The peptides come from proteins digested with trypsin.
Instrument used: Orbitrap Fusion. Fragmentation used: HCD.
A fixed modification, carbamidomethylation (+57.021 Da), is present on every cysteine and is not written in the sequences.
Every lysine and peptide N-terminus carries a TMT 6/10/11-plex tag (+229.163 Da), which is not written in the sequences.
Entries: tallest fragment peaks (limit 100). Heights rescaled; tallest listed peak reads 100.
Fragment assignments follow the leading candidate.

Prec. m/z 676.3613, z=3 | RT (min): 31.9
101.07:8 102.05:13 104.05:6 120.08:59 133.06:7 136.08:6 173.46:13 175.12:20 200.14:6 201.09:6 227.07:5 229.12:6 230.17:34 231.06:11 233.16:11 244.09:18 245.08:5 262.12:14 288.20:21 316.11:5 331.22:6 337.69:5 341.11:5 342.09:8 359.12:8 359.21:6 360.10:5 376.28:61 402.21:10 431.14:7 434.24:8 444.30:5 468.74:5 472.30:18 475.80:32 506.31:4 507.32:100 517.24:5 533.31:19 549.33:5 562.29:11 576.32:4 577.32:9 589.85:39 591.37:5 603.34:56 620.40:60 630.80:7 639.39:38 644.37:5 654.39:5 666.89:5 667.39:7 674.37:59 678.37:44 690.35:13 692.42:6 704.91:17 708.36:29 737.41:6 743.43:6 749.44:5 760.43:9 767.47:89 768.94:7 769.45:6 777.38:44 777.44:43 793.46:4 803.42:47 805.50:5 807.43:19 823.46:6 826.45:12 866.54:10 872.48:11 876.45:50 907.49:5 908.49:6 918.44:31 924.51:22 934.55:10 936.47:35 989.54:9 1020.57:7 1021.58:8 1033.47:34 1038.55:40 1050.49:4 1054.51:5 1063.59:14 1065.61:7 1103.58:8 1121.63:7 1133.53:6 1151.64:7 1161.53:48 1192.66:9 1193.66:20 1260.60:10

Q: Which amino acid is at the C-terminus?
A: K, lysine.

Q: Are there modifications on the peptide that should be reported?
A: No reportable modification.

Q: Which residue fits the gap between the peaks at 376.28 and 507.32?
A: With a residue mass of 131.04, methionine (M) matches the gap of 131.04.

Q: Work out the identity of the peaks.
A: y2 at 507.32; y4 at 767.47; y1 at 376.28; y3 at 620.40; Imm-F at 120.08; b4 at 674.37; b3 at 603.34; b8 at 1161.53; b5 at 803.42; b7 at 1033.47; whole tag at 230.17; b6 at 918.44; b2 at 472.30; int(DQ) at 244.09; Imm-E at 102.05; int(DD) at 231.06; b9 at 1260.60; y5 at 866.54; int(DDQ) at 359.12; Imm-Q at 101.07; int(EDD-H2O) at 342.09; int(AEDD) at 431.14; a8 at 1133.53; a1 at 331.22; Imm-M at 104.05; int(AE) at 201.09; b1 at 359.21; a2 at 444.30; int(AED) at 316.11; int(ED-H2O) at 227.07; int(EDD) at 360.10; int(ED) at 245.08

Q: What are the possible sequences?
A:
  EIMAEDDQVFLMK [confident]

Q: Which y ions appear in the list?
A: y1, y2, y3, y4 and y5.

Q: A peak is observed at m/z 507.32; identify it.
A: The peak at m/z 507.32 is assigned to y2, which represents the last 2 residues (MK), charge 1+.

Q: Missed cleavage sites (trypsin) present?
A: Missed sites: 0.

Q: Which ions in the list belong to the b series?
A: b1, b2, b3, b4, b5, b6, b7, b8 and b9.